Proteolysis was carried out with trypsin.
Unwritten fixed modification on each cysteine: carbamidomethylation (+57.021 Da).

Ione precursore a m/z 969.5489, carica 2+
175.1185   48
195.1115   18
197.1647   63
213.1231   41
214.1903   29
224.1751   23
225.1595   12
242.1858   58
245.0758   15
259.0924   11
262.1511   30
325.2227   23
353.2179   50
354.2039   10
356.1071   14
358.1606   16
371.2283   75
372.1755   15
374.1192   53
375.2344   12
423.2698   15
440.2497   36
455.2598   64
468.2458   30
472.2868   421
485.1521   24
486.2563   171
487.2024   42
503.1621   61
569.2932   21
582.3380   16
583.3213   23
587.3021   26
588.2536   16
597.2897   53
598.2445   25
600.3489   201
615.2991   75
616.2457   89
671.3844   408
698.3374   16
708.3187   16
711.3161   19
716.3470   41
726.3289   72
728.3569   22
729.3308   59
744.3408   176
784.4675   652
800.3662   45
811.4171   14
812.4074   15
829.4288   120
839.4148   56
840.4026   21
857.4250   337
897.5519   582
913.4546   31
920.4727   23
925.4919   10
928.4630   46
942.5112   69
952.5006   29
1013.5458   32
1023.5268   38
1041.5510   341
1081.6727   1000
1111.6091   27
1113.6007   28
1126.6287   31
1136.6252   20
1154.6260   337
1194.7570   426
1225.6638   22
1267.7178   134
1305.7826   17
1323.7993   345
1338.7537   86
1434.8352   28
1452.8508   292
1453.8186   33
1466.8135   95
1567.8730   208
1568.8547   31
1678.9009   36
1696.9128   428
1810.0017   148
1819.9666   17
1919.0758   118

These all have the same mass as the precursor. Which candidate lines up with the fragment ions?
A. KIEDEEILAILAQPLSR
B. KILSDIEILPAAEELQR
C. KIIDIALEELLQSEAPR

Answer: A, KIEDEEILAILAQPLSR. Matched b and y ion counts: 26 for A, 4 for B and 4 for C.

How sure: firm
Peaks accounted for: {"175.1185": "y1", "214.1903": "a2", "224.1751": "b2-H2O", "225.1595": "b2-NH3", "242.1858": "b2", "245.0758": "int(ED)", "259.0924": "int(EE)", "262.1511": "y2", "353.2179": "b3-H2O", "354.2039": "b3-NH3", "356.1071": "int(EDE-H2O)", "358.1606": "int(IED)", "371.2283": "b3", "372.1755": "int(EEI)", "374.1192": "int(EDE)", "375.2344": "y3", "455.2598": "y4-NH3", "468.2458": "b4-H2O", "472.2868": "y4", "486.2563": "b4", "487.2024": "int(IEDE)", "503.1621": "int(EDEE)", "582.3380": "y5-H2O", "583.3213": "y5-NH3", "587.3021": "a5", "597.2897": "b5-H2O", "600.3489": "y5", "615.2991": "b5", "671.3844": "y6", "716.3470": "a6", "726.3289": "b6-H2O", "744.3408": "b6", "784.4675": "y7", "829.4288": "a7", "839.4148": "b7-H2O", "840.4026": "b7-NH3", "857.4250": "b7", "897.5519": "y8", "952.5006": "b8-H2O", "1013.5458": "a9", "1023.5268": "b9-H2O", "1041.5510": "b9", "1081.6727": "y10", "1126.6287": "a10", "1136.6252": "b10-H2O", "1154.6260": "b10", "1194.7570": "y11", "1267.7178": "b11", "1305.7826": "y12-H2O", "1323.7993": "y12", "1338.7537": "b12", "1434.8352": "y13-H2O", "1452.8508": "y13", "1466.8135": "b13", "1567.8730": "y14", "1678.9009": "y15-H2O", "1696.9128": "y15", "1810.0017": "y16"}